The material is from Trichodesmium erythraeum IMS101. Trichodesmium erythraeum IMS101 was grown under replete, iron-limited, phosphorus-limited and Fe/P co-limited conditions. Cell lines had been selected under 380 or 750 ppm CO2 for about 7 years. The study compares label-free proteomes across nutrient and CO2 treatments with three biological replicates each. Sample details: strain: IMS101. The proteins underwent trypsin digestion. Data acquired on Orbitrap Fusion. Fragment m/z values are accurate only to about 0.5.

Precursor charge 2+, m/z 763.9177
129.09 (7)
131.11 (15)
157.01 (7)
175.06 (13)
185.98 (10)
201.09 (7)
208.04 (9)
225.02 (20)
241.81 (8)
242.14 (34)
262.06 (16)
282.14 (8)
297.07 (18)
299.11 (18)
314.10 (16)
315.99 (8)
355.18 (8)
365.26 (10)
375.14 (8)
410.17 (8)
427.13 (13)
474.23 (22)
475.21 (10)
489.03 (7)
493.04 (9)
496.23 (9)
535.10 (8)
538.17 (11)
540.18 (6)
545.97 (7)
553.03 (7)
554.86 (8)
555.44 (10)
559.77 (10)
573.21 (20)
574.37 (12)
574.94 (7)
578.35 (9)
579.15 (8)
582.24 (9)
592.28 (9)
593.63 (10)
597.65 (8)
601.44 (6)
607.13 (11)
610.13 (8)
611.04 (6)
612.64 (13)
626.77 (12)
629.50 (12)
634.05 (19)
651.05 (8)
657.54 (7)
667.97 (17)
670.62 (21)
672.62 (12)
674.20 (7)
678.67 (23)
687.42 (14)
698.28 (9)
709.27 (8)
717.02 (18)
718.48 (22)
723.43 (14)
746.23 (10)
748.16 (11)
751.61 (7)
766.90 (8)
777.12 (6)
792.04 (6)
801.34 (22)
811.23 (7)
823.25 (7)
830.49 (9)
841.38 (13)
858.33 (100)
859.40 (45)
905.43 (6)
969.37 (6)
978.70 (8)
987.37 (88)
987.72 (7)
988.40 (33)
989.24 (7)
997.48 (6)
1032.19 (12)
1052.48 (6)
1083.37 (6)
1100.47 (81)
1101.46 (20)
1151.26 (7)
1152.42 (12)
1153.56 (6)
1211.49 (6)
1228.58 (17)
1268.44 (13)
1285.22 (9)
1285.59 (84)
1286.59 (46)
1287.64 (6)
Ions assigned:
y8 858.33
y9 987.37
y12 1285.59
y10 1100.47
y12 iso1 1286.59
y8 iso1 859.40
b2 242.14
y4 474.23
y7 801.34
y5 573.21
y10 iso1 1101.46
b2-NH3 225.02
b3 299.11
y11 1228.58
y2 262.06
y6 687.42
b4 427.13
y1 175.06
y8-NH3 841.38
b11 1152.42
y4 iso1 475.21
a7 or y13-H2O^2+ 698.28
y3 375.14
b4-NH3 410.17
b7-NH3 709.27
b3-NH3 282.14
b8-NH3 823.25
y1-H2O 157.01
y9-H2O 969.37
y11-NH3 1211.49
b11 iso1 1153.56
b5 540.18
Best candidate: LQGQLEGNNVVLSR [99%]
Mods: none
Elemental formula: C64H111N21O22
Precursor mass error: -0.3 ppm
Matched intensity: 53%
Bond coverage: 12 of 13
Protein's organism: Trichodesmium erythraeum
Order not shown by the fragments: L1-Q2